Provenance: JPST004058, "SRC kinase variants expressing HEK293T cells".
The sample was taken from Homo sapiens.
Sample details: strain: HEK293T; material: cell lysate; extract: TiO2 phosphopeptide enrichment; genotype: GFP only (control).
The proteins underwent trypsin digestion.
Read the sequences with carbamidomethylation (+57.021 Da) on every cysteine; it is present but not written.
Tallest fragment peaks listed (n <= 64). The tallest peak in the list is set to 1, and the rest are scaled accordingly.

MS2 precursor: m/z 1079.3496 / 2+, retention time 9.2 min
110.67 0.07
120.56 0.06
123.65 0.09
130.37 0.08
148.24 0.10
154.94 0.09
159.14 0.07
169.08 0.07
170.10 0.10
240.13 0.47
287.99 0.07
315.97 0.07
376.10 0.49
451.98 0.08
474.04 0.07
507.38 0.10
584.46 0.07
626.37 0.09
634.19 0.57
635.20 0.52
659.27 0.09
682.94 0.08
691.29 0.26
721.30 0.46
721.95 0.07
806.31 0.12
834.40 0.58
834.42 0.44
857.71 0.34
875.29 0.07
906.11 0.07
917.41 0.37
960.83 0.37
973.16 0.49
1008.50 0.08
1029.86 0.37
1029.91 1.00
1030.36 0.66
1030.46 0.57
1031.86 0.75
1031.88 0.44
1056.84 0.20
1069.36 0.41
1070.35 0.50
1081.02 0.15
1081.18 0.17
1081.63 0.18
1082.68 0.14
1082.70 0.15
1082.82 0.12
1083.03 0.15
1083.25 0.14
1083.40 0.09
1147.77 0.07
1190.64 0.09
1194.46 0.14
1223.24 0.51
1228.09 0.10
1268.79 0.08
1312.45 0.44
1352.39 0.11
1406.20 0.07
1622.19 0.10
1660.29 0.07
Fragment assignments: 691.29 (y6+) | 806.31 (y7+ +D) | 376.10 (b3+ +S[+79.9663]AH) | 634.19 (b5+ +EE) | 1352.39 (b11+) | 1030.36 (precursor-H3PO4++) | 1070.35 (precursor-H2O++)
Proposed peptide: S[+79.9663]AHEEEEDDDDDDQGEDK (0.60) / something else (0.40)
Observed mass: 2156.685 Da